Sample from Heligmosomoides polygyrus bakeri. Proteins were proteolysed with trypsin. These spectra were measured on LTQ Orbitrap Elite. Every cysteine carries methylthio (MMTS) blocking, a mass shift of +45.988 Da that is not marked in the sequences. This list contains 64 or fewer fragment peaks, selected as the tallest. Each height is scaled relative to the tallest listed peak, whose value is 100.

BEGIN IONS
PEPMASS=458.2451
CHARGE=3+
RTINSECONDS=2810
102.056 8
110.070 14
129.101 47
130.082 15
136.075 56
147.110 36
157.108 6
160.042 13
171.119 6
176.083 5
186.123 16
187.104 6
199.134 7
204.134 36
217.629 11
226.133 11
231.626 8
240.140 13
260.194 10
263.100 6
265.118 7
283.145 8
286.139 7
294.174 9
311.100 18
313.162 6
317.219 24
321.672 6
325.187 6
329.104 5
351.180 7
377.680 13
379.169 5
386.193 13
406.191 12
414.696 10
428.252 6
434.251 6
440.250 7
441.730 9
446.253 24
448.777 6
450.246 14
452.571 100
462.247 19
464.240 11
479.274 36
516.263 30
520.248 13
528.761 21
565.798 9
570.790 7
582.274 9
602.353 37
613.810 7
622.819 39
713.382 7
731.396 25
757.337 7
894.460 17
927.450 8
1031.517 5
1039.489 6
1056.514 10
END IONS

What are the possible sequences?
1) KNVHYEGVELGK: secure, 99%

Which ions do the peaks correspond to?
204.134 [y2 +GK]; 317.219 [y3 +L]; 602.353 [y6 +GVE]; 731.396 [y7 +E]; 894.460 [y8 +Y]; 1031.517 [y9 +H]; 516.263 [y9(2+)]; 565.798 [y10(2+) +V]; 622.819 [y11(2+) +N]; 479.274 [b4]; 240.140 [b4(2+)]; 321.672 [b5(2+) +Y]; 386.193 [b6(2+) +E]; 464.240 [b8(2+) +GV]; 1056.514 [b9 +E]; 528.761 [b9(2+)]; 613.810 [b11(2+) +LG]; 129.101 [y1-H2O]; 186.123 [y2-H2O]; 428.252 [y4-H2O]; 713.382 [y7-H2O]; 325.187 [b3-NH3]; 462.247 [b4-NH3]; 231.626 [b4-NH3(2+)]; 313.162 [b5-NH3(2+)]; 377.680 [b6-NH3(2+)]; 406.191 [b7-NH3(2+)]; 1039.489 [b9-NH3]; 520.248 [b9-NH3(2+)]; 452.571 [p-NH3(3+)]; 286.139 [internal EGV]; 351.180 [internal NVH]; 102.056 [E immonium]; 110.070 [H immonium]; 136.075 [Y immonium]

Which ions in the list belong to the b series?
b4, b5, b6, b8, b9 and b11.

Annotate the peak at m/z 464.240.
Peak m/z 464.240 -> b8(2+): the first 8 residues (KNVHYEGV), charge 2+.

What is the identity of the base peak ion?
That peak, m/z 452.571, is p-NH3(3+): the whole peptide after loss of ammonia.